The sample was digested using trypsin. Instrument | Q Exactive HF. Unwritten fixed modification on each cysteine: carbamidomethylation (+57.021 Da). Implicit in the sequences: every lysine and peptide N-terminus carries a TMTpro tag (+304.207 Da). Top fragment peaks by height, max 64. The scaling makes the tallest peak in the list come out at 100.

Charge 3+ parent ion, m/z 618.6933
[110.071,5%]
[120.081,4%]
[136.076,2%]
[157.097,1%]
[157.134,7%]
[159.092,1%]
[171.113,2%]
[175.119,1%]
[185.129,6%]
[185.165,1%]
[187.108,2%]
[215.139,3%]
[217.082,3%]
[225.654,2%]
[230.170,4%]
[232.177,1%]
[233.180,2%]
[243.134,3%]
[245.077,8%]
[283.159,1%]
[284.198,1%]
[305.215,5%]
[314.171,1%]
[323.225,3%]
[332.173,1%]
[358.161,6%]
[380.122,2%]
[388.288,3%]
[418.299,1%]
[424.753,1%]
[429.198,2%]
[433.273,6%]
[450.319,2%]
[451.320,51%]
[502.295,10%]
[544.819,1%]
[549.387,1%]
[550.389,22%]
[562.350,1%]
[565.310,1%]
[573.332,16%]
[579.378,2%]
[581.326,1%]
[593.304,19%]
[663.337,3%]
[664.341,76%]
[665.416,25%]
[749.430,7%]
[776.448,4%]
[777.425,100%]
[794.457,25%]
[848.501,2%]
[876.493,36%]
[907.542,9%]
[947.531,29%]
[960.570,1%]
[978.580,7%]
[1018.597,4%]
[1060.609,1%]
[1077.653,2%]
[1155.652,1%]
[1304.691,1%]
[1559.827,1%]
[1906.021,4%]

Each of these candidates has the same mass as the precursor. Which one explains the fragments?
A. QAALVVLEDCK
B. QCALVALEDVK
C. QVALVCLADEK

Option B. Matched b and y ions by option: 2 for A, 15 for B and 2 for C.

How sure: very high, 99%
Peak labels:
- y1, 451.32
- y2, 550.39
- y3, 665.42
- y4, 794.46
- y5, 907.54
- y6, 978.58
- y7, 1077.65
- b1, 433.27
- b2, 593.30
- b3, 664.34
- b4, 777.43
- b5, 876.49
- b6, 947.53
- b7, 1060.61
- b9, 1304.69
- y4-H2O, 776.45
- y6-H2O, 960.57
- a2, 565.31
- a4, 749.43
- a5, 848.50
- int. AL-CO, 157.13
- int. VA, 171.11
- int. AL, 185.13
- int. LE-CO, 215.14
- int. ED-CO, 217.08
- int. LE, 243.13
- int. ED, 245.08
- int. ALV, 284.20
- int. ALE, 314.17
- int. LED, 358.16
- int. ALED, 429.20
- cleaved tag, 305.22